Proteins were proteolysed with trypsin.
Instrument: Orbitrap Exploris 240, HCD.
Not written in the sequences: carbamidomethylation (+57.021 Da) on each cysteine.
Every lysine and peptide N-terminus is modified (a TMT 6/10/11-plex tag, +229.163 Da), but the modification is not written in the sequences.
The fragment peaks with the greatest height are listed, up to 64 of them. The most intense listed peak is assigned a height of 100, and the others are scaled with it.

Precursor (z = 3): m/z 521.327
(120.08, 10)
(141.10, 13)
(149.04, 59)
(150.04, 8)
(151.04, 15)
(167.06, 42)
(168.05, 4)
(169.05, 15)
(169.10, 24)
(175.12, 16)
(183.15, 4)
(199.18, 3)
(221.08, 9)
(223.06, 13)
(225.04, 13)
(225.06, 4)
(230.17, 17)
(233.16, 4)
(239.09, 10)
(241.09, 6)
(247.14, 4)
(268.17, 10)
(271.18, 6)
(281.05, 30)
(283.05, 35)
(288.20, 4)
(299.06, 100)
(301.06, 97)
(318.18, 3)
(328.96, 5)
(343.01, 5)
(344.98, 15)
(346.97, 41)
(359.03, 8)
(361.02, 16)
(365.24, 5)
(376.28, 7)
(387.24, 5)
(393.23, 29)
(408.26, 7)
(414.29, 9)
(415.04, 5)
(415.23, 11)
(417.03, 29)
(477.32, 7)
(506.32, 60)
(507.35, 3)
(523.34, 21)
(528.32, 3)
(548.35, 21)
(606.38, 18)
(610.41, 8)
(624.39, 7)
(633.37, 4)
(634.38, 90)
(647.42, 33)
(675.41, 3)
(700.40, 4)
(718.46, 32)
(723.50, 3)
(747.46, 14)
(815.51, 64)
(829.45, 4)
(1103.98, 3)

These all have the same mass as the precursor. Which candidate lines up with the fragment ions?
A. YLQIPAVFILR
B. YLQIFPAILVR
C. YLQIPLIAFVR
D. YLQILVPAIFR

A, namely YLQIPAVFILR. Matched b and y ions by option: 11 for A, 7 for B, 8 for C and 7 for D.

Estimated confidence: firm
Annotated peaks: 175.12: y1, 288.20: y2, 548.35: y4, 647.42: y5, 718.46: y6, 815.51: y7, 408.26: y7^2+, 393.23: b1, 506.32: b2, 634.38: b3, 747.46: b4, 271.18: y2-NH3, 365.24: a1, 606.38: a3, 268.17: int. PAV, 318.18: int. AVF, 415.23: int. PAVF, 528.32: int. PAVFI, 120.08: F immonium, 230.17: tag ion